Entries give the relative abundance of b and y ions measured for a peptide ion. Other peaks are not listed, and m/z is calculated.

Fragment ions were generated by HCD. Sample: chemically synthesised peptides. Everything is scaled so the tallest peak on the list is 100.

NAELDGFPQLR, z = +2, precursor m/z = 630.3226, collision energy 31
175.119:27.9 [y1] | 186.087:79.1 [b2] | 288.203:14.0 [y2] | 315.130:65.1 [b3] | 513.314:88.4 [y4] |
660.383:14.0 [y5] | 717.404:86.0 [y6] | 832.431:100.0 [y7] | 945.515:86.0 [y8] | 1074.558:53.5 [y9] |
1145.595:4.7 [y10]

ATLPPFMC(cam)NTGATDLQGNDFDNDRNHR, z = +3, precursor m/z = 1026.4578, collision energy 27
173.092:10.0 [b2] | 175.119:30.0 [y1] | 291.665:40.0 [y4^2] | 406.200:30.0 [y6^2] | 537.247:40.0 [y8^2] |
800.864:40.0 [y13^2] | 972.931:20.0 [y17^2] | 1023.455:10.0 [y18^2] | 1073.487:20.0 [y8] | 1080.476:10.0 [y19^2] |
1160.491:30.0 [y20^2] | 1226.012:30.0 [y21^2] | 1299.546:20.0 [y22^2] | 1348.072:80.0 [y23^2] | 1396.599:100.0 [y24^2]

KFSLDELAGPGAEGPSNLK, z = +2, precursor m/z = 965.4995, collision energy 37
147.113:20.8 [y1] | 260.197:16.7 [y2] | 276.171:22.9 [b2] | 363.203:15.6 [b3] | 374.240:19.8 [y3] |
461.272:6.2 [y4] | 476.287:8.3 [b4] | 558.325:52.1 [y5] | 591.314:19.8 [b5] | 615.346:100.0 [y6] |
720.356:16.7 [b6] | 744.389:27.1 [y7] | 815.426:19.8 [y8] | 833.440:12.5 [b7] | 872.447:11.5 [y9] |
901.452:7.3 [y18^2] | 904.477:12.5 [b8] | 961.499:14.6 [b9] | 969.500:54.2 [y10] | 1026.521:67.7 [y11] |
1058.552:4.2 [b10] | 1097.559:43.7 [y12] | 1115.573:4.2 [b11] | 1186.610:5.2 [b12] | 1210.643:12.5 [y13] |
1315.653:5.2 [b13] | 1339.685:8.3 [y14] | 1372.674:5.2 [b14] | 1454.712:7.3 [y15]

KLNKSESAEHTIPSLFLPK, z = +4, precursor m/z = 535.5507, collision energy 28
147.113:15.0 [y1] | 242.186:5.0 [b2] | 244.166:100.0 [y2] | 252.663:11.0 [y4^2] | 309.205:7.0 [y5^2] |
356.229:8.0 [b3] | 357.250:30.0 [y3] | 401.247:71.0 [y7^2] | 409.211:16.0 [b11^3] | 479.256:6.0 [b13^3] |
484.324:12.0 [b4] | 504.318:84.0 [y4] | 562.788:26.0 [b10^2] | 613.312:98.0 [b11^2] | 617.402:20.0 [y5] |
633.339:7.0 [y17^3] | 641.364:20.0 [y11^2] | 669.854:86.0 [b12^2] | 676.882:7.0 [y12^2] | 704.434:31.0 [y6] |
720.398:35.0 [y13^2] | 761.897:61.0 [b14^2] | 801.487:81.0 [y7] | 818.439:19.0 [b15^2] | 891.973:7.0 [b16^2] |
892.483:10.0 [y16^2]

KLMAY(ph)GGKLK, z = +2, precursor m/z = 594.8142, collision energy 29
147.113:29.0 [y1] | 242.186:20.0 [b2] | 260.197:16.0 [y2] | 373.227:9.0 [b3] | 444.264:3.0 [b4] |
474.225:5.0 [y8^2] | 502.335:5.0 [y5] | 521.761:13.0 [b9^2] | 530.767:14.0 [y9^2] | 687.294:4.0 [b5] |
745.364:13.0 [y6] | 801.336:13.0 [b7] | 816.402:33.0 [y7] | 929.431:32.0 [b8] | 947.442:100.0 [y8] |
1042.516:16.0 [b9] | 1060.526:51.0 [y9]

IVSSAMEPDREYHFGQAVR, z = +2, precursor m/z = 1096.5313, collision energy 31
175.119:42.0 [y1] | 213.160:8.0 [b2] | 345.224:4.0 [y3] | 458.261:5.0 [b5] | 530.305:7.0 [y5] |
589.301:4.0 [b6] | 608.287:9.0 [b11^2] | 631.823:100.0 [y10^2] | 677.373:10.0 [y6] | 718.344:6.0 [b7] |
737.863:79.0 [y12^2] | 758.348:8.0 [b13^2] | 802.384:6.0 [y13^2] | 814.432:12.0 [y7] | 831.883:4.0 [b14^2] |
860.393:4.0 [b15^2] | 867.904:5.0 [y14^2] | 903.423:7.0 [y15^2] | 924.423:17.0 [b16^2] | 930.424:4.0 [b9] |
946.939:6.0 [y16^2] | 959.941:12.0 [b17^2] | 977.495:13.0 [y8] | 990.455:5.0 [y17^2] | 1009.475:12.0 [b18^2] |
1039.989:3.0 [y18^2] | 1086.525:5.0 [b10] | 1106.538:15.0 [y9] | 1215.567:8.0 [b11] | 1262.639:7.0 [y10] |
1378.631:5.0 [b12] | 1515.690:9.0 [b13] | 1662.758:5.0 [b14] | 1719.780:3.0 [b15]

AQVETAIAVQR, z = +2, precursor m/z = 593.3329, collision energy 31
175.119:15.0 [y1] | 200.103:100.0 [b2] | 299.171:18.0 [b3] | 303.178:6.0 [y2] | 379.730:1.0 [y7^2] |
402.246:10.0 [y3] | 428.214:6.0 [b4] | 473.283:29.0 [y4] | 529.262:1.0 [b5] | 586.367:26.0 [y5] |
600.299:3.0 [b6] | 657.404:29.0 [y6] | 713.383:1.0 [b7] | 758.452:54.0 [y7] | 887.495:70.0 [y8] |
986.563:79.0 [y9]

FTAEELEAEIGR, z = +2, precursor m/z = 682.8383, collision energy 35
175.119:62.8 [y1] | 232.140:32.6 [y2] | 249.123:48.8 [b2] | 320.160:5.8 [b3] | 345.224:46.5 [y3] |
449.203:7.0 [b4] | 474.267:25.6 [y4] | 545.304:93.0 [y5] | 578.246:4.7 [b5] | 674.347:95.4 [y6] |
787.431:94.2 [y7] | 916.473:77.9 [y8] | 1045.516:58.2 [y9] | 1116.553:100.0 [y10] | 1217.601:14.0 [y11]

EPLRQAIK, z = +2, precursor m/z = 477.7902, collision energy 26
147.113:68.8 [y1] | 260.197:15.6 [y2] | 331.234:6.2 [y3] | 348.195:9.4 [b6^2] | 404.737:6.2 [b7^2] |
413.269:100.0 [y7^2] | 459.293:3.1 [y4] | 615.394:6.2 [y5] | 695.383:28.1 [b6] | 728.478:6.2 [y6] |
808.468:59.4 [b7]

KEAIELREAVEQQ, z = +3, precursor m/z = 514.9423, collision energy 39
147.076:100.0 [y1] | 258.145:13.2 [b2] | 275.135:2.4 [y2] | 329.182:9.6 [b3] | 420.751:3.6 [b7^2] |
442.266:6.0 [b4] | 485.272:15.7 [b8^2] | 520.790:51.8 [b9^2] | 570.325:21.7 [b10^2] | 571.309:6.0 [b5] |
634.846:12.0 [b11^2] | 684.393:4.8 [b6] | 840.494:1.2 [b7] | 969.536:2.4 [b8] | 1040.573:9.6 [b9] |
1139.642:8.4 [b10] | 1268.684:7.2 [b11]

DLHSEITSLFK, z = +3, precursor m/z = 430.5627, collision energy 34
147.113:68.0 [y1] | 204.136:7.0 [y3^2] | 294.181:100.0 [y2] | 348.172:11.0 [b6^2] | 366.177:57.0 [b3] |
407.265:40.0 [y3] | 453.209:30.0 [b4] | 494.297:73.0 [y4] | 582.252:86.0 [b5] | 595.345:71.0 [y5] |
695.336:25.0 [b6]

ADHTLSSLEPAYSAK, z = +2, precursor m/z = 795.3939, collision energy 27
147.113:9.0 [y1] | 218.150:10.0 [y2] | 305.182:28.0 [y3] | 324.130:52.0 [b3] | 425.178:65.0 [b4] |
468.245:11.0 [y4] | 526.256:3.0 [b10^2] | 538.262:45.0 [b5] | 561.775:3.0 [b11^2] | 625.294:27.0 [b6] |
636.335:88.0 [y6] | 643.307:2.0 [b12^2] | 702.362:70.0 [y13^2] | 712.326:8.0 [b7] | 759.875:9.0 [y14^2] |
765.378:30.0 [y7] | 825.410:11.0 [b8] | 878.462:22.0 [y8] | 954.453:45.0 [b9] | 965.494:40.0 [y9] |
1051.505:1.0 [b10] | 1052.526:100.0 [y10] | 1122.543:6.0 [b11] | 1165.610:57.0 [y11] | 1266.658:44.0 [y12] |
1285.606:7.0 [b12] | 1372.638:2.0 [b13] | 1443.675:2.0 [b14]

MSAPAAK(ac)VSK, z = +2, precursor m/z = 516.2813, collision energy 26
147.113:3.0 [y1] | 219.080:16.0 [b2] | 234.145:3.0 [y2] | 290.117:12.0 [b3] | 333.213:2.0 [y3] |
371.727:92.0 [y7^2] | 407.245:35.0 [y8^2] | 503.319:3.0 [y4] | 574.356:7.0 [y5] | 645.393:12.0 [y6] |
742.446:100.0 [y7] | 813.483:29.0 [y8] | 900.515:35.0 [y9]

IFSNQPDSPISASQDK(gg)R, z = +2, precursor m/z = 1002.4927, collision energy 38
175.119:17.0 [y1] | 261.160:29.0 [b2] | 417.257:100.0 [y2] | 532.284:11.0 [y3] | 590.293:15.0 [b5] |
660.342:7.0 [y4] | 747.374:27.0 [y5] | 818.411:23.0 [y6] | 905.444:47.0 [y7] | 1018.528:9.0 [y8] |
1115.580:64.0 [y9] | 1202.612:65.0 [y10] | 1317.639:11.0 [y11] | 1414.692:85.0 [y12]